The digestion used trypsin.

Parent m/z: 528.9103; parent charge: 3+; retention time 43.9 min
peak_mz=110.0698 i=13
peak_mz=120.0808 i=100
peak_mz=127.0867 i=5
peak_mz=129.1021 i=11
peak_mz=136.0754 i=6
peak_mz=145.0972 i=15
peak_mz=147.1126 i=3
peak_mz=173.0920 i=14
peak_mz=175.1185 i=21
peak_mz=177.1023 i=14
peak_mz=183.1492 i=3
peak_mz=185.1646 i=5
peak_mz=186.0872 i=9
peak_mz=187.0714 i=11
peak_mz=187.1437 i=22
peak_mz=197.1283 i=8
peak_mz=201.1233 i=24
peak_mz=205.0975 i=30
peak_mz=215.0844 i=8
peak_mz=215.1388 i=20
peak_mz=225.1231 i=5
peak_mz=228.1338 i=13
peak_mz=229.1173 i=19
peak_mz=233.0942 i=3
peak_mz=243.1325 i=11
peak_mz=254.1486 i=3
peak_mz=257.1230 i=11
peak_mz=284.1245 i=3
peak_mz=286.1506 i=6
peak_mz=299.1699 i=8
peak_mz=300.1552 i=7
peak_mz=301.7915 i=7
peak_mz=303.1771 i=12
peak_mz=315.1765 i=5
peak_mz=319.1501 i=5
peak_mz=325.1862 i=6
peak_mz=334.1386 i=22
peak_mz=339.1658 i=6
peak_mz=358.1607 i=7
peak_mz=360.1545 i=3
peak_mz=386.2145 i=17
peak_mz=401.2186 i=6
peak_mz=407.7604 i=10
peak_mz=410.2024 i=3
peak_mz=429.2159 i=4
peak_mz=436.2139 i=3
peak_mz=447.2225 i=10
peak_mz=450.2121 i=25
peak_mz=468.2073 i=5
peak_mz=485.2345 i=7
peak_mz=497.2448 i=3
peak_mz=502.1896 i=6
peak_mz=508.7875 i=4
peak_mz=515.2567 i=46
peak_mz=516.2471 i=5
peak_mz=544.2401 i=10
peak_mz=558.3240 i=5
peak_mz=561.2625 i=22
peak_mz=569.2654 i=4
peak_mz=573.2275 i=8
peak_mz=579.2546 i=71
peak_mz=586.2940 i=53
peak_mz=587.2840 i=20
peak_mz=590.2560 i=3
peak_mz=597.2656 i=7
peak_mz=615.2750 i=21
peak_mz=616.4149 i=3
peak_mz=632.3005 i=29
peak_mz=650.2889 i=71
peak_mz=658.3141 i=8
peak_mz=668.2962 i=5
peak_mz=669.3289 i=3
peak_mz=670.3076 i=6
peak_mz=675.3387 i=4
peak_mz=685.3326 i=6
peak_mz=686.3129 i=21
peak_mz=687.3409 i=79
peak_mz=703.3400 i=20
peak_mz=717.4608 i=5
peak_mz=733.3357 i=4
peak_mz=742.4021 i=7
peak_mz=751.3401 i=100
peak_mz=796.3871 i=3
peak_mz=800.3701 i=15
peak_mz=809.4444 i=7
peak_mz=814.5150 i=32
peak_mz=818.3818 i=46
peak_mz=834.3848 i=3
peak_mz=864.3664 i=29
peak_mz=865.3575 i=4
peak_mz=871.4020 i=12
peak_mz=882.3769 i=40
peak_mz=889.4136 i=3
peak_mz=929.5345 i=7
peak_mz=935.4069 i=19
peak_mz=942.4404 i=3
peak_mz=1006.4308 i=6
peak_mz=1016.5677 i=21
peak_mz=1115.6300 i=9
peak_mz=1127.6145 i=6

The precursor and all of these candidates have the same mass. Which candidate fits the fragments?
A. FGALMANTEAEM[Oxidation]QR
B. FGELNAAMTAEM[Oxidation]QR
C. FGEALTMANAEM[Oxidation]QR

Answer: B
Matched b and y ions: 6 for A, 14 for B and 7 for C.

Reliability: secure, 99%
Marked peaks: F immonium (120.0808), TA-CO internal (145.0972), TA internal (173.0920), y1 (175.1185), a2 (177.1023), NA internal (186.0872), GE internal (187.0714), b2 (205.0975), MT-H2O internal (215.0844), EL-CO internal (215.1388), EL-H2O internal (225.1231), LN internal (228.1338), MT internal (233.0942), EL internal (243.1325), NAA internal (257.1230), y2-NH3 (286.1506), LNA internal (299.1699), GEL internal (300.1552), y2 (303.1771), b3 (334.1386), y3-CH4SO (386.2145), b4-H2O (429.2159), b4 (447.2225), y3 (450.2121), y8-H2O^2 (468.2073), y4-CH4SO (515.2567), b5-NH3 (544.2401), b5 (561.2625), y4 (579.2546), y5-CH4SO (586.2940), b6-NH3 (615.2750), b6 (632.3005), y5 (650.2889), b7-H2O (685.3326), b7-NH3 (686.3129), y6-CH4SO (687.3409), b7 (703.3400), y6-H2O (733.3357), y6 (751.3401), y7-CH4SO (818.3818), b8 (834.3848), y7-H2O (864.3664), y7-NH3 (865.3575), y7 (882.3769), y8-CH4SO (889.4136), y8-H2O (935.4069)